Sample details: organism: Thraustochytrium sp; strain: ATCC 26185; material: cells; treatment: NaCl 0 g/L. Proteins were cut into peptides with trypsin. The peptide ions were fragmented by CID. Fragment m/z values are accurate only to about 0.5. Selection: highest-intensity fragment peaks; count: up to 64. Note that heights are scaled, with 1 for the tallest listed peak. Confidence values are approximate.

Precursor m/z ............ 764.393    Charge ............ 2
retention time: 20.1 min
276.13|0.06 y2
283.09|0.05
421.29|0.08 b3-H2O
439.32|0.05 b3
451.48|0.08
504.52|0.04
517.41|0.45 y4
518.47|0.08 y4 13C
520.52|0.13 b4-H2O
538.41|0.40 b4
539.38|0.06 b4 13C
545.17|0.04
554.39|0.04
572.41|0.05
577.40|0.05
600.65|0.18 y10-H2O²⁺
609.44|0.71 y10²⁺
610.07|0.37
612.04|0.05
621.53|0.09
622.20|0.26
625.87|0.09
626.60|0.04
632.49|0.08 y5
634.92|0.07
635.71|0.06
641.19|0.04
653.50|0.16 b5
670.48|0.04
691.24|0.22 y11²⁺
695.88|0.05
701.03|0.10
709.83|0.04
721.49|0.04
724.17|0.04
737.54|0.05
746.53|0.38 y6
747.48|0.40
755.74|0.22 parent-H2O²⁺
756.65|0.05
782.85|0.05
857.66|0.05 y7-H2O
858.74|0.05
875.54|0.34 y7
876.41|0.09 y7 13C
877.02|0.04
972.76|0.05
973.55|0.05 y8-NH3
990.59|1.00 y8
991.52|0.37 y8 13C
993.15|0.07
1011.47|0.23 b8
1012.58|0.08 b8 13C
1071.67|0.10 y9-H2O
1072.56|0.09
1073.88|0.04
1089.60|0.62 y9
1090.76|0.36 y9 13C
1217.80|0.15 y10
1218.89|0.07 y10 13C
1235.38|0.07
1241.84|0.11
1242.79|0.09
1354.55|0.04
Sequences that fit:
1) FYKVDENDKITR: 0.99
Backbone bonds with an ion: 9 of 11
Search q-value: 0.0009
Observed mass: 1526.771 Da
Residues whose order the peaks leave open: K9-I10, T11-R12